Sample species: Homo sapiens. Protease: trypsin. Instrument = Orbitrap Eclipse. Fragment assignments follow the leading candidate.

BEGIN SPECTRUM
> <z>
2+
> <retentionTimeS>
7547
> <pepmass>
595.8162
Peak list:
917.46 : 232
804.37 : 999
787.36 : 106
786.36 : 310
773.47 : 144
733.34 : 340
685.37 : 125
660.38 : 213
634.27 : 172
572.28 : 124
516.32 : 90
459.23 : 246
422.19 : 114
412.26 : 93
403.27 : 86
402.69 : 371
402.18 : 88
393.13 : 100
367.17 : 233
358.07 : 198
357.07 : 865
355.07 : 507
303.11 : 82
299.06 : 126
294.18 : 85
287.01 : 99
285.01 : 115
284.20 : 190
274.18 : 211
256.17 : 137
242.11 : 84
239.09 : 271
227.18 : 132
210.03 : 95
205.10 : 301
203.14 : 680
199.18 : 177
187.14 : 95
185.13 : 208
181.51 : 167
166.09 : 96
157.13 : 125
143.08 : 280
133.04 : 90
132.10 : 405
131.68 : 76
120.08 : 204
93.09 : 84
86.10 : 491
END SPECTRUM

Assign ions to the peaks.
132.10 -> y1 | 203.14 -> y2 | 274.18 -> y3 | 393.13 -> b3 | 634.27 -> b5 | 733.34 -> b6 | 804.37 -> b7 | 917.46 -> b8 | 185.13 -> y2-H2O | 256.17 -> y3-H2O | 786.36 -> b7-H2O | 787.36 -> b7-NH3 | 205.10 -> a2 | 143.08 -> int AA | 284.20 -> int VAI | 402.18 -> int C[Carbamidomethyl]LQ | 412.26 -> int LQVA | 86.10 -> imm. L/I | 133.04 -> imm. C(cam)

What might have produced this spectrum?
TMC[Carbamidomethyl]LQVAIAAL
Probability: 0.99
Other contenders: none